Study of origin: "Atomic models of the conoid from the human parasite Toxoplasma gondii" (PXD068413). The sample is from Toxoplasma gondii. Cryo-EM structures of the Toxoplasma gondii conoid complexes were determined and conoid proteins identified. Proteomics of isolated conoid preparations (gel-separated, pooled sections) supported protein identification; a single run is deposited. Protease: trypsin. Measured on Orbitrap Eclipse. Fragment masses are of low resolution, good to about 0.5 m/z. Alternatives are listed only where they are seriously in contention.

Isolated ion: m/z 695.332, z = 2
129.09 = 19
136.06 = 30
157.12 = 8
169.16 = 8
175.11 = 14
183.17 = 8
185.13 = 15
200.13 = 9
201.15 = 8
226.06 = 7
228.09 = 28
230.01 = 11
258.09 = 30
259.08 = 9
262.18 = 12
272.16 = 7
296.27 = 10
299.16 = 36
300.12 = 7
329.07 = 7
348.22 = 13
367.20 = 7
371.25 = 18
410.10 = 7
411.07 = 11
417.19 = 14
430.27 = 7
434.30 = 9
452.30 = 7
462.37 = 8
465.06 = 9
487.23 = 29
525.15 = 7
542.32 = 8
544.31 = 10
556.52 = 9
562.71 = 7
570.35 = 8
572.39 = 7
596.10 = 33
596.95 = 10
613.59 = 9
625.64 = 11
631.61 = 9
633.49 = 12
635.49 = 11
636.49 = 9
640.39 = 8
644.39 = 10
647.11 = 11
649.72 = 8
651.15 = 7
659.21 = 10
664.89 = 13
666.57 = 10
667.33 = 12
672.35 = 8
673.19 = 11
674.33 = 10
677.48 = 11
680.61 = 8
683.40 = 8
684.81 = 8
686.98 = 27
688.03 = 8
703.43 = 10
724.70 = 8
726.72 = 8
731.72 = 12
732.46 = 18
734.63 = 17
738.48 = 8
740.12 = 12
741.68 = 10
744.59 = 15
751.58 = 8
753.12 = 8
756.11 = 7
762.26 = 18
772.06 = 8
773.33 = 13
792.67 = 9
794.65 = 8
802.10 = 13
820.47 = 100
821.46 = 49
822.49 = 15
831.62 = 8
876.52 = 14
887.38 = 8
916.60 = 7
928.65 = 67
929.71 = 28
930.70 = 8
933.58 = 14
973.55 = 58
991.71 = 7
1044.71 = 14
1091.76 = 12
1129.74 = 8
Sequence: AGAPC(cam)IPGYGSPSR
Probability correct: 99%
Mods: carbamidomethylation on C5 | Molecular formula: C59H92N18O19S | Explained intensity: 24% | Bond coverage: 8 of 13 | Source protein: Transmembrane protein (TGME49_278030, S8GAL4) | Protein positions: 1073-1086 | Taxon: Toxoplasma gondii | Neutral mass: 1388.649 Da | Residues whose order the peaks leave open: A1-G2, P4-C5, G8-Y9, G10-P12
Explained peaks: 129.09 [b2+], 136.06 [Y immonium], 157.12 [y1-H2O+], 175.11 [y1+], 200.13 [b3+], 262.18 [y2+], 542.32 [a6+], 570.35 [b6+], 596.10 [y11++], 631.61 [y12++], 667.33 [b7+], 820.47 [y8+], 821.46 [y8+ M+1], 887.38 [b9+], 933.58 [y9+]